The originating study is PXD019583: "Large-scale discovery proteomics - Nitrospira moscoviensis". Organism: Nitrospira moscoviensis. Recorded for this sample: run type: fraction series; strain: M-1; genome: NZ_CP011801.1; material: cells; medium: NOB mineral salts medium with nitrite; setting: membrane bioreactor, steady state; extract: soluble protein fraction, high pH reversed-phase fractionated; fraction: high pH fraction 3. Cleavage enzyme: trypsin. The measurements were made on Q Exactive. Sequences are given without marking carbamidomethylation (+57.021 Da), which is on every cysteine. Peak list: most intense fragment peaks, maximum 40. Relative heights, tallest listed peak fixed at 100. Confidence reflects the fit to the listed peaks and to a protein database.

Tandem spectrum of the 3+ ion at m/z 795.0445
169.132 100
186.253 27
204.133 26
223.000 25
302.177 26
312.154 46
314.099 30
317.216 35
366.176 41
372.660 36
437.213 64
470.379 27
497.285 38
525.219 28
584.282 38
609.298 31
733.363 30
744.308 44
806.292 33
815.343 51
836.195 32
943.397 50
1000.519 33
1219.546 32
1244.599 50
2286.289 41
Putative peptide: DLHAFCAQPVDEGPLDETALGK
Confidence: confident
Chemical formula: C103H159N27O36S
Precursor error: -1.9 ppm
Intensity explained: 54%
Protein's organism: Nitrospira moscoviensis
Measured neutral mass: 2382.112 Da
Order not fixed by the main ion series: D1-H3, P9-V10, D11-E12, G13-L15, D16-A19, G21-K22
Annotation: y2 at 204.133, internal PVD at 312.154, y3 at 317.216, b3 at 366.176, b6(2+) at 372.660, b4 at 437.213, b5 at 584.282, y7 at 733.363, b6 at 744.308, b7 at 815.343, b8 at 943.397, y10 at 1000.519, y12 at 1244.599